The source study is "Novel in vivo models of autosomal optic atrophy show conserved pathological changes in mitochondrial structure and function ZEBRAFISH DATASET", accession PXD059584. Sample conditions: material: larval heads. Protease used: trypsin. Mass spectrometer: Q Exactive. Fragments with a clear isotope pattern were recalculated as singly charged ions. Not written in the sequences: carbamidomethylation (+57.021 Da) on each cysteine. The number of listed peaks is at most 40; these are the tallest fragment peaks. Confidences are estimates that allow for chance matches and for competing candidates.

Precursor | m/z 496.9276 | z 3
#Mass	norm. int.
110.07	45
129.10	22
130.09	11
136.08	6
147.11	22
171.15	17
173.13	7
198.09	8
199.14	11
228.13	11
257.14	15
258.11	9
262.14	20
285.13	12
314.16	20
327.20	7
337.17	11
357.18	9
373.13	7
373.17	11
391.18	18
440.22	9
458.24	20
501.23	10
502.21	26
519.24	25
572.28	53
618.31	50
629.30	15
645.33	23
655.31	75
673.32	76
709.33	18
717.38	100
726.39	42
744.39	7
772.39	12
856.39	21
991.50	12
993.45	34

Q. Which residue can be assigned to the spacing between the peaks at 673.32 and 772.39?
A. The spacing of 99.07 matches valine (V), whose residue mass is 99.07.

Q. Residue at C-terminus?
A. Residue: lysine (K).

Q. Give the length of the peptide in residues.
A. It has 13 residues.

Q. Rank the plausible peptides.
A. REATNTVVVQEDK
Match probability: 99%

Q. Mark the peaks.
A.
ion	m/z
y(1)-H2O	129.10
y(1)-NH3	130.09
y(1)	147.11
int(VV-CO)	171.15
int(VV)	199.14
int(VQ)	228.13
int(QE)	258.11
y(2)	262.14
int(VVQ)	327.20
b(6)²⁺	337.17
b(3)	357.18
int(QED)	373.13
y(3)-H2O	373.17
y(3)	391.18
b(4)-H2O	440.22
b(4)	458.24
y(4)-H2O	501.23
y(4)-NH3	502.21
y(4)	519.24
b(5)	572.28
y(5)	618.31
a(6)	645.33
b(6)-H2O	655.31
b(6)	673.32
y(6)	717.38
a(7)	744.39
b(7)	772.39

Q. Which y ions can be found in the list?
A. y1, y2, y3, y4, y5 and y6.